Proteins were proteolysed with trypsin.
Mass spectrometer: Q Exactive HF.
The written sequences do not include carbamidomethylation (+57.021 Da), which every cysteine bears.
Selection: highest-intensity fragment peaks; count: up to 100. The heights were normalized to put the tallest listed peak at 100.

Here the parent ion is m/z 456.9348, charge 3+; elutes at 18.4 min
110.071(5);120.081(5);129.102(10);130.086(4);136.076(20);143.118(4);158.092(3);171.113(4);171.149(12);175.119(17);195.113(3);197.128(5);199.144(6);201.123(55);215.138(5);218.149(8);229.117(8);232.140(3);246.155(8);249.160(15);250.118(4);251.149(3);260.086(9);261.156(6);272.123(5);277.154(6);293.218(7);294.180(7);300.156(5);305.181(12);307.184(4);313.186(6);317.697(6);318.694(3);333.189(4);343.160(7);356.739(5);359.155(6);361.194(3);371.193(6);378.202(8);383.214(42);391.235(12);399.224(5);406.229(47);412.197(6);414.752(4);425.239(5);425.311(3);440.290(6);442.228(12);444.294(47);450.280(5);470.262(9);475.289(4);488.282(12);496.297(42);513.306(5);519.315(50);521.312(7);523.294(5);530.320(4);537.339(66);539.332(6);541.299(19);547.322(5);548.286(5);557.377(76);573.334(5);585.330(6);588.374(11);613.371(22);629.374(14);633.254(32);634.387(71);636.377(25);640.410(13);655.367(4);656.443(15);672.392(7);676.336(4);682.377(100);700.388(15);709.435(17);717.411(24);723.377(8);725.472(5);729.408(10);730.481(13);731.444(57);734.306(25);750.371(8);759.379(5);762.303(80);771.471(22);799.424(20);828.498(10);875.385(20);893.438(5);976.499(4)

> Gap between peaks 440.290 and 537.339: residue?
The difference is 97.049, which corresponds to proline (P), residue mass 97.053.

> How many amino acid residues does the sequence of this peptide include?
Residues: 14.

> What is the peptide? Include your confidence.
  VVEAAAPPPPPVPK (confidence 99%)

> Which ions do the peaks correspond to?
634.387 y6; 537.339 y5; 731.444 y7; 541.299 b6; 171.149 a2; 828.498 y8; 129.102 y1-18; 470.262 b5; 521.312 y11^2; 199.144 b2; 440.290 y4; 317.697 y6^2; 399.224 b4; 513.306 a6; 130.086 y1-17; 414.752 y8^2

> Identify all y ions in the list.
y4, y5, y6, y7, y8 and y11.

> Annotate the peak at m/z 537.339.
That peak, m/z 537.339, is y5: the last 5 residues (PPVPK), charge 1+.

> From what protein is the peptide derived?
NAD(P)-binding domain-containing protein (CHLRE_06g269050v5, A0A2K3DN68), residues 688 to 701.